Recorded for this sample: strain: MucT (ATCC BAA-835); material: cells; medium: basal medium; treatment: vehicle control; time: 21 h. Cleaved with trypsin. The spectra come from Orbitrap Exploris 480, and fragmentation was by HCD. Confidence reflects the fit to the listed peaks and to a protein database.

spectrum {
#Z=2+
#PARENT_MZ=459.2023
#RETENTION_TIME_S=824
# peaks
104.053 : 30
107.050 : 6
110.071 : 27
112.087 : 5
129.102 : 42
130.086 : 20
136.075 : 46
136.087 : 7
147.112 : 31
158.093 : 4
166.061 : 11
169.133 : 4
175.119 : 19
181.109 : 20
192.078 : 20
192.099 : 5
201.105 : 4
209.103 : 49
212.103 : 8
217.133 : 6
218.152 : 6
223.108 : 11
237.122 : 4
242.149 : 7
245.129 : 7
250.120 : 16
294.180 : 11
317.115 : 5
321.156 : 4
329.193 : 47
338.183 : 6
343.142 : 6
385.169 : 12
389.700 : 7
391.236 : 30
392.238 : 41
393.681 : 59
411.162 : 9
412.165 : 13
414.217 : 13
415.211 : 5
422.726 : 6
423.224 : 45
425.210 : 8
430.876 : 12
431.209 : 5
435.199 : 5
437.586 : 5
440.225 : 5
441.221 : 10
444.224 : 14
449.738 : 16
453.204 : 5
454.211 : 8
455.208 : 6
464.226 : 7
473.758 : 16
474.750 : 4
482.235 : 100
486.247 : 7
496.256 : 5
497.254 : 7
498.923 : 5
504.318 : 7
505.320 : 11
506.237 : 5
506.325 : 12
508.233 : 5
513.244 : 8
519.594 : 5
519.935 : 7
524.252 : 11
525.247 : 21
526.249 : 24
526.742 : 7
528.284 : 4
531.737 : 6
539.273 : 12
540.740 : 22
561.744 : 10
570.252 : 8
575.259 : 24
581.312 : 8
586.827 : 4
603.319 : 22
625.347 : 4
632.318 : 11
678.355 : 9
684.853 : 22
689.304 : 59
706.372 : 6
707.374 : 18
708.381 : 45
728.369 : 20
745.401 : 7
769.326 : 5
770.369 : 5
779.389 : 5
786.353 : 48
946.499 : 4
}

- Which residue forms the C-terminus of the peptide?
  The residue is arginine (R).

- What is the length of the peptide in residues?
  8 amino acid residues.

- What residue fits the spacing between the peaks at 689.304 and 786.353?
  The spacing comes out at 97.049. That corresponds to proline (P), residue mass 97.053.

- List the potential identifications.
  MPNMDGPR
Probability: 0.99

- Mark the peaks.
  393.681 [y7^2]; 689.304 [y6]; 786.353 [y7]; 329.193 [y3]; 104.053 [immonium M]; 575.259 [y5]; 175.119 [y1]; 444.224 [y4]; 385.169 [y7-NH3^2]; 343.142 [b3]; 112.087 [immonium R-NH3]; 769.326 [y7-NH3]; 158.093 [y1-NH3]; 201.105 [a2]

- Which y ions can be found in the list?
  y1, y3, y4, y5, y6 and y7.

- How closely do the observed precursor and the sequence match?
  Against the calculated m/z of 459.2020, the error is +0.6 ppm.

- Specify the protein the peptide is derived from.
  EF-hand domain-containing protein (CXU09_02070, A0AAP8NN87), residues 253 to 260 (shared; other genes: 1).